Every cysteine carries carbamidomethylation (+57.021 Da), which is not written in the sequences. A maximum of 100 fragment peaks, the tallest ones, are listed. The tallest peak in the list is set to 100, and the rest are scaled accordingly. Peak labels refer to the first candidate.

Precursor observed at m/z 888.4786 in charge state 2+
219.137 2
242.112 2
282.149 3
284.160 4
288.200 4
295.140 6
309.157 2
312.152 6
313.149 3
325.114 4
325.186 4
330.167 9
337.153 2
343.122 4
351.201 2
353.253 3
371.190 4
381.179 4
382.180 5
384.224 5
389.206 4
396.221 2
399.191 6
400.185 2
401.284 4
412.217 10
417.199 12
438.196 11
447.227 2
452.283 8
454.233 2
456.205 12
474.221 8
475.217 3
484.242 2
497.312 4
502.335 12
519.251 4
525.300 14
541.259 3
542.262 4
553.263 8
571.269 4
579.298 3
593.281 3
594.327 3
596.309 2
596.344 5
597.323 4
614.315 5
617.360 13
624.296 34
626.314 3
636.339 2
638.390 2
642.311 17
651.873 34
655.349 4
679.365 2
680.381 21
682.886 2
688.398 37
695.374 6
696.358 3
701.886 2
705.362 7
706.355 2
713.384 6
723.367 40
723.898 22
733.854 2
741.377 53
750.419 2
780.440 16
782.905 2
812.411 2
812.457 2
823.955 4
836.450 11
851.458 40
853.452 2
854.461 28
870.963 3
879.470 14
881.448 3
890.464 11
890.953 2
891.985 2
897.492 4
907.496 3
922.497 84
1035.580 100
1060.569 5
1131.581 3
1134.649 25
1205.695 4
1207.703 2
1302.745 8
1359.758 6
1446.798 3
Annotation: {"288.200": "y2", "401.284": "y3", "502.335": "y4", "617.360": "y5", "688.398": "y6", "851.458": "y7", "922.497": "y8", "1035.580": "y9", "1134.649": "y10", "1205.695": "y11", "1302.745": "y12", "651.873": "y12^2", "1359.758": "y13", "680.381": "y13^2", "1446.798": "y14", "723.898": "y14^2", "780.440": "y15^2", "823.955": "y16^2", "330.167": "b3", "417.199": "b4", "474.221": "b5", "571.269": "b6", "642.311": "b7", "741.377": "b8", "854.461": "b9", "312.152": "b3-H2O", "399.191": "b4-H2O", "456.205": "b5-H2O", "553.263": "b6-H2O", "624.296": "b7-H2O", "723.367": "b8-H2O", "836.450": "b9-H2O", "907.496": "b10-H2O", "614.315": "a7", "713.384": "a8", "879.470": "prec-H2O^2", "242.112": "SGP internal", "313.149": "SGPA internal", "325.186": "GPAV internal", "452.283": "PAVIA internal"}
Proposed sequence: ESLSGPAVIAYADTLIR, probability 0.99
Precursor mass error: -2.2 ppm
Intensity explained: 76%
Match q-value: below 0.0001
Order taken from the database: I16-R17

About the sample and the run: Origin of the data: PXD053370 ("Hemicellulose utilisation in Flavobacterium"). The material is from Flavobacterium sp. F52. Conditions of this sample: material: whole cells; medium: minimal A medium with glucose. Enzyme used for proteolysis: trypsin. The experiment used Orbitrap Fusion as its mass spectrometer.